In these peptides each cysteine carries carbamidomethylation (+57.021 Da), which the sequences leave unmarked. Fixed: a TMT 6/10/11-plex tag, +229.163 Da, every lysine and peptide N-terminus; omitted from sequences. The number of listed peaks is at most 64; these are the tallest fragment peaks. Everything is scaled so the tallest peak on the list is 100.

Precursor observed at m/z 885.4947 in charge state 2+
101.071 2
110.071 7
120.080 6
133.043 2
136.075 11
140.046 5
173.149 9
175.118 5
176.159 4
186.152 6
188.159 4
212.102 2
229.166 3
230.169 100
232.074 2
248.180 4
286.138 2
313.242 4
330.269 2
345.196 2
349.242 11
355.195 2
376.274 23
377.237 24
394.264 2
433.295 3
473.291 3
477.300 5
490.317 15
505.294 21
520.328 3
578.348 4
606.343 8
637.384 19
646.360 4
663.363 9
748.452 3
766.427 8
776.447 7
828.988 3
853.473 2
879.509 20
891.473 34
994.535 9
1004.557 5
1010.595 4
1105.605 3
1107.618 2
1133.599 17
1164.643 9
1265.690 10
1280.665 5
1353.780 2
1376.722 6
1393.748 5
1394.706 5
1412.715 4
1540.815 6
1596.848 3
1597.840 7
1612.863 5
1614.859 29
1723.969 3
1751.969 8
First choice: FQTGLDLEFNK, probability 99%
Modifications: only the fixed ones; Elemental formula: C76[13C]8H130N16[15N]2O23; Error: -1.0 ppm; Matched intensity: 71%; Protein: Vitellogenin (NEMVEDRAFT_v1g205229, A7S177); Protein positions: 724-734; Species: Nematostella vectensis; Precursor neutral mass: 1768.975 Da; Residues whose order the peaks leave open: none
Peak annotations: 101.071 -> immonium Q, 120.080 -> immonium F, 230.169 -> tag ion, 286.138 -> int. GLD, 349.242 -> a1, 376.274 -> y1, 377.237 -> b1, 473.291 -> y2-NH3, 477.300 -> a2, 490.317 -> y2, 505.294 -> b2, 578.348 -> a3, 606.343 -> b3, 637.384 -> y3, 663.363 -> b4, 748.452 -> a5, 766.427 -> y4, 776.447 -> b5, 879.509 -> y5, 891.473 -> b6, 994.535 -> y6, 1004.557 -> b7, 1105.605 -> a8, 1107.618 -> y7, 1133.599 -> b8, 1164.643 -> y8, 1265.690 -> y9, 1280.665 -> b9, 1393.748 -> y10, 1394.706 -> b10

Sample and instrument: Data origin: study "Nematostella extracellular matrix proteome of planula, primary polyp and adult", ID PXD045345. Sample: Nematostella vectensis. Conditions of this sample: material: decellularized mesoglea (extracellular matrix). Digestion protease: trypsin. Spectra from Q Exactive.